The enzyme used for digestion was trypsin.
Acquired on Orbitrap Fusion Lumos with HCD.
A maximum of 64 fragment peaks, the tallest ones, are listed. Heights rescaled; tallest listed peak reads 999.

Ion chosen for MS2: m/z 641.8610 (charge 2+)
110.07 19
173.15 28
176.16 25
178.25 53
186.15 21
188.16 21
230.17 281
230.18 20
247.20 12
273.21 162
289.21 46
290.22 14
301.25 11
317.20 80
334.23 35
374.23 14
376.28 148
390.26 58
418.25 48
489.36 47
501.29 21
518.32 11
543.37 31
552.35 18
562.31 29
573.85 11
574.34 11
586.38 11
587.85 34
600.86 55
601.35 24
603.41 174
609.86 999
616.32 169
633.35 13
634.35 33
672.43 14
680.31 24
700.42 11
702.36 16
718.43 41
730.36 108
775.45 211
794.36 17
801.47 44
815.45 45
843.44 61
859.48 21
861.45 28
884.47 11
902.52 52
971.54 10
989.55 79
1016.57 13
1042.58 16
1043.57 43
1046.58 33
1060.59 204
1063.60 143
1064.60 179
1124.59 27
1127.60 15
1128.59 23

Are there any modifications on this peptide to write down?
Yes, it bears a TMT 6/10/11-plex tag on the N-terminus, oxidation on M3 and a TMT 6/10/11-plex tag on K7.

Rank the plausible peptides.
1. [TMT6plex]-STM[Oxidation]DNIK[TMT6plex] | confident, 99%

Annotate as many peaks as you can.
- 609.86: precursor-CH4SO^2+
- 230.17: cleaved tag
- 603.41: y3
- 616.32: b4-CH4SO
- 376.28: y1
- 730.36: b5-CH4SO
- 317.20: b1
- 843.44: b6-CH4SO
- 390.26: a2
- 902.52: y6-CH4SO
- 418.25: b2
- 489.36: y2
- 289.21: a1
- 801.47: y5-CH4SO
- 718.43: y4
- 680.31: b4
- 501.29: b3-CH4SO
- 794.36: b5
- 633.35: precursor-NH3^2+
- 586.38: y3-NH3
- 700.42: y4-H2O

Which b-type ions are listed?
b1, b2, b4 and b5.

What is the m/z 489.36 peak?
The annotation at m/z 489.36 is y2, which stands for the last 2 residues (IK), charge 1+.

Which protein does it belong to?
Flagellar hook-associated protein 2 (Dhaf_4166, B8FTT2), residues 433 to 439.